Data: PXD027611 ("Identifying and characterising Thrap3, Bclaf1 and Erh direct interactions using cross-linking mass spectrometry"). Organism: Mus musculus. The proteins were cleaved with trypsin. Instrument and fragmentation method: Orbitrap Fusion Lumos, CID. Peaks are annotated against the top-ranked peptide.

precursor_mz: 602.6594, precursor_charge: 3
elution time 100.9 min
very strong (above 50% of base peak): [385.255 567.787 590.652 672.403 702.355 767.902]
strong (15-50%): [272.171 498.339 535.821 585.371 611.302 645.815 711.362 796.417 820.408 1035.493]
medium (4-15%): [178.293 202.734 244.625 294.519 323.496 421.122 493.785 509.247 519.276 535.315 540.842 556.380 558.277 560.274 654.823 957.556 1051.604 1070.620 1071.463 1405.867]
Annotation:
  272.171 y2 +PR
  385.255 y3 +I
  498.339 y4 +I
  585.371 y5 +S
  672.403 y6 +S
  493.785 y9++ +SQV
  796.417 y14++
  820.408 b7
  1035.493 b9 +SQ
  560.274 b5-H2O
Candidates:
1. LTFESELSQVSSIIPR (prob. 0.99)
PTMs: none | Formula: C80H132N20O27 | Precursor mass error: -0.4 ppm | Residues the ladder does not order: L1-T2, F3-L7, S8-Q9, P15-R16